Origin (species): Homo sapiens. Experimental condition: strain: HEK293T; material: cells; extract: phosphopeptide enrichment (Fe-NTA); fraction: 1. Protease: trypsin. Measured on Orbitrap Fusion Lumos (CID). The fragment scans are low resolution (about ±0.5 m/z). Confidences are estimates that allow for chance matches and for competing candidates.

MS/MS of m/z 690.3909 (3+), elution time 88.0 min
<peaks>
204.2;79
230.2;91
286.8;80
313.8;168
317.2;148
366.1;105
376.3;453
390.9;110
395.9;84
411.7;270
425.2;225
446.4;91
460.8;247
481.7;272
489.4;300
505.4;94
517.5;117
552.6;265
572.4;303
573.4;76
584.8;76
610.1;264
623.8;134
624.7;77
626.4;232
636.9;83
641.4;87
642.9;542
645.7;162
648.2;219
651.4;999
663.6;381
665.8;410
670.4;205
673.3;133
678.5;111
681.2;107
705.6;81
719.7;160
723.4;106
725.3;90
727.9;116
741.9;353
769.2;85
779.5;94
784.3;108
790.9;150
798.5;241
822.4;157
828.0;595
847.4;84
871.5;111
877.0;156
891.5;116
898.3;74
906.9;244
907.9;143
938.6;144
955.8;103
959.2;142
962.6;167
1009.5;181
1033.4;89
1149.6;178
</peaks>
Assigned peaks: 376.3 [y1 +K[TMT6plex]] | 489.4 [y2 +L] | 626.4 [y3 +H] | 313.8 [y3²⁺] | 725.3 [y4 +V] | 822.4 [y5 +P] | 411.7 [y5²⁺] | 645.7 [y10²⁺] | 877.0 [y15²⁺] | 317.2 [b1 +[TMT6plex]-S] | 723.4 [b5] | 938.6 [b8 +GSA] | 1009.5 [b9 +A] | 505.4 [b9²⁺] | 790.9 [b14²⁺] | 847.4 [b15²⁺ +L] | 891.5 [y6-H3PO4] | 446.4 [y6-H3PO4²⁺] | 962.6 [y7-H3PO4] | 517.5 [y8-H3PO4²⁺] | 460.8 [b8-H2O²⁺] | 1149.6 [b11-H3PO4] | 623.8 [b12-H3PO4²⁺] | 741.9 [b14-H3PO4²⁺] | 798.5 [b15-H3PO4²⁺] | 673.3 [b13-H3PO4²⁺ or b12²⁺] | 828.0 [y15-H3PO4²⁺ or y14²⁺]
Best match: [TMT6plex]-SPPVLGSAAAS[Phospho]PVHLK[TMT6plex]
Match probability: 0.99
Modifications: a TMT 6/10/11-plex tag on the N-terminus, phosphorylation on S11 and a TMT 6/10/11-plex tag on K16; Precursor error: +1.0 ppm; Intensity explained: 44%; Backbone bonds with an ion: 10 of 15; Protein match: B-cell CLL/lymphoma 9 protein (BCL9, O00512); Position in protein: 907-922; Species: Homo sapiens; Neutral mass: 2068.151 Da; Residues the ladder does not order: P2-L5, S7-A8, A10-S11